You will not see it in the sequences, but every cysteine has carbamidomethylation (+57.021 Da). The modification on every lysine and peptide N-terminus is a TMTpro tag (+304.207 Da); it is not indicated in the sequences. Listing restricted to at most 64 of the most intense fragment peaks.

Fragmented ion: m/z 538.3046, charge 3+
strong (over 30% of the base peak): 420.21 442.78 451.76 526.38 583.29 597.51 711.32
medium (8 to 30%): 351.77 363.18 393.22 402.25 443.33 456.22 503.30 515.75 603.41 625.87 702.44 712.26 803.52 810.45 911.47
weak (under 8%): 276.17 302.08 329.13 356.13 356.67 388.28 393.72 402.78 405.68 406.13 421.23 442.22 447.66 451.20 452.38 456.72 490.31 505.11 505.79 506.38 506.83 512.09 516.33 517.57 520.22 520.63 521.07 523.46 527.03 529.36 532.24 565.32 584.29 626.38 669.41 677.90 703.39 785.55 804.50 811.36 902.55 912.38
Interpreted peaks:
- b7-H2O++, 442.78
- b9++, 597.51
- y6+, 711.32
- y5+, 583.29
- y4+, 420.21
- b7++, 451.76
- b6++ or y4-H2O+, 402.25
- b5+, 702.44
- b4+, 603.41
- y8++, 456.22
- b8++, 515.75
- b10++, 625.87
- b6-H2O++, 393.22
- y3+, 363.18
- y6+ isotope, 712.26
- b5++, 351.77
- y8+, 911.47
- y7+, 810.45
- b6+, 803.52
- y7++, 405.68
- y5+ isotope, 584.29
- y9++, 505.79
- b7+, 902.55
- y4+ isotope, 421.23
- b11++, 669.41
- y8+ isotope, 912.38
- b5+ isotope, 703.39
- y2+, 276.17
- y6++, 356.13
- b3+, 490.31
- b6+ isotope, 804.50
- y7+ isotope, 811.36
- y5-H2O+, 565.32
Interpretation: GAGLVTVQYGSTR
P(correct): 99%
Modified residues: only the fixed ones
Molecular formula: C64[13C]7H118N18[15N]2O22
Precursor error: +0.9 ppm
Explained intensity: 73%
Bonds covered: 9 of 12
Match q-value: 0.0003
Species: Streptomyces formicae
Order not shown by the fragments: G1-G3, T12-R13

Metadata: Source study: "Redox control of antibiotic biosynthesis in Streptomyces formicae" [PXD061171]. The sample is from Streptomyces formicae. Conditions of this sample: material: whole-cell biomass; medium: SFM agar; time: 5 days growth. Digested with trypsin. Acquisition: CID on Orbitrap Eclipse. MS2 resolution: low (0.5 m/z tolerance).